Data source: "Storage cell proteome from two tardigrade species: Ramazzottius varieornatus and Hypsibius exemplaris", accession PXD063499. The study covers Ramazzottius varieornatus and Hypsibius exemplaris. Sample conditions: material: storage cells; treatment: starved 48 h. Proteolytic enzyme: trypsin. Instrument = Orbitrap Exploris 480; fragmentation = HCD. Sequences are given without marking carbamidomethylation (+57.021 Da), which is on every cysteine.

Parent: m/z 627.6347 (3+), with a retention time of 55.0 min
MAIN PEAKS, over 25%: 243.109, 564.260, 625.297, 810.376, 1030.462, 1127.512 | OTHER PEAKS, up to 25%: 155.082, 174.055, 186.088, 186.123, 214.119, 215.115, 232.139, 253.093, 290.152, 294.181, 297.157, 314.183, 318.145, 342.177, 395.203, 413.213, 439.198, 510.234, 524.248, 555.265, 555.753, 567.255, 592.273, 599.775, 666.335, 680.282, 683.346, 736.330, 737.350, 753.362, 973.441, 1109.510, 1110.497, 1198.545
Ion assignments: 1127.512 y10, 564.260 y10(2+), 810.376 y7, 243.109 b3, 625.297 y5, 1030.462 y9, 342.177 b4, 395.203 y3, 973.441 y8, 314.183 a4, 155.082 int(PG), 1198.545 y11, 1110.497 y10-NH3, 1109.510 y10-H2O, 524.248 y4, 186.123 int(NV-CO), 567.255 b7-NH3, 214.119 int(NV), 599.775 y11(2+), 683.346 b8, 737.350 b9-NH3, 555.753 y10-NH3(2+), 753.362 y6, 186.088 int(AN), 232.139 y2, 736.330 y6-NH3, 318.145 int(PGY), 215.115 a3, 439.198 b6-NH3
Proposed peptide: GANVGGQVAPGYGQTEYGR (0.99)
PTMs: none | Elemental formula: C80H121N25O28 | Calculated mass: 1879.8813 Da | Precursor mass error: +0.5 ppm | Share of listed intensity explained: 88% | Protein's organism: Ramazzottius varieornatus